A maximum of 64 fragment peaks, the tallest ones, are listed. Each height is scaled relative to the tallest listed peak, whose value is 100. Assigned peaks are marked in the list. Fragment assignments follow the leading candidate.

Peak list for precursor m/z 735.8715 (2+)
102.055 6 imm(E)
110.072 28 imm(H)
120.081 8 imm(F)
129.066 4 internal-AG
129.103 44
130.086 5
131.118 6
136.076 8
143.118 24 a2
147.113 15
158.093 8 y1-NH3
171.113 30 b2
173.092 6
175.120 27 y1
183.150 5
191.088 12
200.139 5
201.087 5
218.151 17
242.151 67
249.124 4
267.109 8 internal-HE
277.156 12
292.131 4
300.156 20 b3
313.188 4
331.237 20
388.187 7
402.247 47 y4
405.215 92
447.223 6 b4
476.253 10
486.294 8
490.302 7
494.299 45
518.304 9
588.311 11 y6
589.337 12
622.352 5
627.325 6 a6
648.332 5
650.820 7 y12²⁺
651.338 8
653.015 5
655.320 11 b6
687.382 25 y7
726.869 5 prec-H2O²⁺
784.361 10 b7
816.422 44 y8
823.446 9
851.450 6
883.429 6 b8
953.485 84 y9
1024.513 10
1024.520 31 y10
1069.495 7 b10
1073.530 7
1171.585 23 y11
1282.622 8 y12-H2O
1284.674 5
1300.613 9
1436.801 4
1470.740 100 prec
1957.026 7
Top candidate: AVEFAHEVADAGVR
Confidence in the match: 0.99
Calculated monoisotopic mass: 1469.7263 Da | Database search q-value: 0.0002 | From protein: F420-dependent glucose-6-phosphate dehydrogenase (fgd1, A0ABY3YRV1) | Location: 29-42 | Observed mass: 1469.728 Da | Residues the ladder does not order: A1-V2, A9-D10, A11-V13

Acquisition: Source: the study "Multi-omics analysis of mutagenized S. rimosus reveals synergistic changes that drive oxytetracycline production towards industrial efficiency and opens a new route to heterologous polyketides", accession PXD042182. Origin (species): Streptomyces rimosus subsp. rimosus. The sample: material: cells. Cleaved with trypsin. Note that the instrument was Q Exactive HF. These are deconvoluted peaks, so an ion of higher charge, the precursor included, can appear at its 1+ m/z.